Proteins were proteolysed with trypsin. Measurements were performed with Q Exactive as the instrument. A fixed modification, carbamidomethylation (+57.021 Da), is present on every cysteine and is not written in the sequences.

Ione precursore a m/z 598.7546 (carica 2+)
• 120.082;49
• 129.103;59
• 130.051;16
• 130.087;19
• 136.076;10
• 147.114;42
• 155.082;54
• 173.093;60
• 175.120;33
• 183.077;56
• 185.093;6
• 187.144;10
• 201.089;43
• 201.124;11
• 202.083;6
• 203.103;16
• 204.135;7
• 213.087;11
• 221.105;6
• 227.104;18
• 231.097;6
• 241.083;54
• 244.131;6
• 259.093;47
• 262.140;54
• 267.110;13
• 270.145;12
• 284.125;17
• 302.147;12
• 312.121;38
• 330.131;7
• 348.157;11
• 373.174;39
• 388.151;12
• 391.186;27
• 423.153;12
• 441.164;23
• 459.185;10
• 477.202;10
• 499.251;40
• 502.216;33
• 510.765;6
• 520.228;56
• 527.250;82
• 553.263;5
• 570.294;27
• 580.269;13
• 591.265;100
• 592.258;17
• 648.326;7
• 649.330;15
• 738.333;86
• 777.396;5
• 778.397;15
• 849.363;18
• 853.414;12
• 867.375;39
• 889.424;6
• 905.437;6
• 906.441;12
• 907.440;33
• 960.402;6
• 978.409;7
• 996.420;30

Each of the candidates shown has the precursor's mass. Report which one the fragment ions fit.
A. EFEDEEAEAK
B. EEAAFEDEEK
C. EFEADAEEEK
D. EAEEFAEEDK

The peptide is EAEEFAEEDK (D). Matches (b and y ions) = 1 for A, 5 for B, 2 for C and 10 for D.

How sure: near certain
Assignments: 591.265 y5; 738.333 y6; 173.093 a2; 129.103 y1-H2O; 520.228 y4; 183.077 b2-H2O; 262.140 y2; 241.083 internal EE-H2O; 120.082 imm. F; 259.093 internal EE; 201.089 b2; 147.114 y1; 867.375 y7; 373.174 y3-H2O; 312.121 b3-H2O; 502.216 y4-H2O; 996.420 y8; 391.186 y3; 441.164 b4-H2O; 130.087 y1-NH3; 849.363 y7-H2O; 348.157 internal EFA; 477.202 internal AEEF; 330.131 b3; 978.409 y8-H2O; 244.131 y2-H2O; 231.097 internal EE-CO